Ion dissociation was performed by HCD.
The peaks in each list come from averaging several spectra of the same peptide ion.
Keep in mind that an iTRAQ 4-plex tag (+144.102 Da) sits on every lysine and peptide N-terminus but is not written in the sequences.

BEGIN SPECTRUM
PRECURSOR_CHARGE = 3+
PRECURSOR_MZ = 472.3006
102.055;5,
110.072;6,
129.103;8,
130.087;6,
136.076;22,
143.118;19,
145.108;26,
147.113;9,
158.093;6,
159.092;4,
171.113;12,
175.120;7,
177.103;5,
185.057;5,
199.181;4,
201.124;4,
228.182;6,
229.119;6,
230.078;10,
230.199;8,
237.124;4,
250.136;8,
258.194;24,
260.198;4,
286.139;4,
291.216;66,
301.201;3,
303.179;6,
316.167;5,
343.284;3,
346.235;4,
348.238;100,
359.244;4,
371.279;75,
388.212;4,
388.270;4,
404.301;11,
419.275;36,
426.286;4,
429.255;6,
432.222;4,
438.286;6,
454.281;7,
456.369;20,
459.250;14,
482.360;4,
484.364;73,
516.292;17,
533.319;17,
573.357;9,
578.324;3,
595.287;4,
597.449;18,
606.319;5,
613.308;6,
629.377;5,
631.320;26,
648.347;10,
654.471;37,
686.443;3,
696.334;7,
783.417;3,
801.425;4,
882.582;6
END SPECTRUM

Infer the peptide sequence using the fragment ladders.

A precursor at m/z 472.3006 with charge 3+ means a neutral mass of 1413.880 Da.

Here is the y series, read from the C-terminus and starting from water plus a proton (19.018):
y1 291.216: +272.198 = K(+144.10)
y2 348.238: +57.022 = G
y3 419.275: +71.037 = A
y4 533.319: +114.044 = N
y5 648.347: +115.028 = D
Step from the final y ion to the whole peptide (MH+): 766.54 = an unresolved gap

b ladder, starting at 1.007 for a proton, read from the N-terminus:
b1 258.194: +257.187 = L/I with the terminal +144.10
b2 371.279: +113.085 = L/I
b3 484.364: +113.085 = L/I
b4 597.449: +113.085 = L/I
b5 654.471: +57.022 = G
b7 882.582: +228.111 = a gap consistent with D + L/I, or E + V, or M + P

b 654.471 plus y 648.347 differs from the neutral mass plus two protons by 113.08 = L/I

This spectrum was matched to ILLLGLDNAGK, which has a computed mass of 1413.880 Da. The masses do not tell L from I, so that choice is not read from the ladders.

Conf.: 99%
Ions assigned:
ion	m/z
internal-LG-CO	143.118
tag ion	145.108
internal-LG	171.113
internal-LD-CO	201.124
internal-LD	229.119
internal-DN	230.078
a1	230.199
b1	258.194
internal-GLD	286.139
y1	291.216
y5-NH3++	316.167
a2	343.284
y2	348.238
b2	371.279
y3	419.275
a3	456.369
b3	484.364
y4-NH3	516.292
y4	533.319
b4	597.449
y5-NH3	631.320
y5	648.347
b5	654.471
y7-NH3	801.425
b7	882.582